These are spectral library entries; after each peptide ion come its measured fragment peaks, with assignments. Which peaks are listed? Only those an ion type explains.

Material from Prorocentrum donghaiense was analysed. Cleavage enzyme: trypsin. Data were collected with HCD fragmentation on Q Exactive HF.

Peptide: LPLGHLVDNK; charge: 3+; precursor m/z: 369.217
110.071 [455] imm(H)
129.102 [1000] y1-H2O
130.086 [330] y1-NH3
147.113 [575] y1
183.149 [580] a2
211.143 [169] b2
244.129 [156] y2-NH3
261.156 [562] y2
308.171 [243] internal-LGH
376.183 [121] y3
405.222 [216] internal-PLGH
421.252 [38] internal-LGHL
475.250 [166] y4
518.306 [140] b5
588.333 [60] y5
782.409 [112] y7
Probability correct: 99%

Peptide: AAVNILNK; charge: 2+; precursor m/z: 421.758
115.087 [1000] a2
129.102 [373] y1-H2O
130.087 [52] y1-NH3
143.081 [591] b2
143.118 [246] internal-AV-CO
147.113 [139] y1
171.112 [32] internal-AV
186.124 [62] internal-VN-CO
200.139 [158] internal-NI-CO
214.118 [446] internal-VN
228.134 [261] internal-NI
244.129 [111] y2-NH3
261.156 [511] y2
285.156 [36] internal-AVN
327.202 [208] internal-VNI
341.217 [69] internal-NIL
374.238 [282] y3
487.322 [147] y4
584.338 [43] y5-NH3
601.364 [371] y5
700.433 [278] y6
Probability correct: 99%